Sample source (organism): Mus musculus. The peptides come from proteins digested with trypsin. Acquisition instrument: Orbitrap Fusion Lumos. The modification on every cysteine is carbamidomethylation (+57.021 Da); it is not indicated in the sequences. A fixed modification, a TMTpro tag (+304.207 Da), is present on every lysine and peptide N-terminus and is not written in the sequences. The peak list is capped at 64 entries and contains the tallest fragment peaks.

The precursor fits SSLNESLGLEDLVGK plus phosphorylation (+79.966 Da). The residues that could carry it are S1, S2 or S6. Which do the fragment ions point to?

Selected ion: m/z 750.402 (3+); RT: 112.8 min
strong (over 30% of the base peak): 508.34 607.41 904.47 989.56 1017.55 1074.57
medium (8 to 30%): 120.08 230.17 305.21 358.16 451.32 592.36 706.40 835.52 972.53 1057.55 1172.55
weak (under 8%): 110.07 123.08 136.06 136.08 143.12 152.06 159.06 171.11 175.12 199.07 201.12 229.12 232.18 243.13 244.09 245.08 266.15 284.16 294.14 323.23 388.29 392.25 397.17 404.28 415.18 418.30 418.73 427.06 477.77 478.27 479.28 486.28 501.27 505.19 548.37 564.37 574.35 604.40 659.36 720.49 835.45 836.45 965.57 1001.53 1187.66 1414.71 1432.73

Modification at S6 explains b2 at 479.28, b3 at 592.36 and b4 at 706.40; modification at S2 does not. The site that agrees with b1 at 392.25, b3 at 592.36 and b4 at 706.40 is S6 and not S1. S6 is the site: SSLNES(ph)LGLEDLVGK.

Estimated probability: 99%
Identified fragments:
ion	m/z
y2	508.34
b8-H3PO4	1074.57
y3	607.41
b7-H3PO4	1017.55
b6-H3PO4	904.47
b4	706.40
y1	451.32
b3	592.36
whole tag	305.21
y5	835.52
b8	1172.55
int(LED)	358.16
y4	720.49
int(LG-CO)	143.12
b1	392.25
b9-H3PO4	1187.66
int(ED)	245.08
b5+i	836.45
b2	479.28
b5	835.45
int(LG)	171.11
int(GLED)	415.18
int(SL)	201.12
a3	564.37
int(LE)	243.13
b3-H2O	574.35
int(NE)	244.09
int(DL)	229.12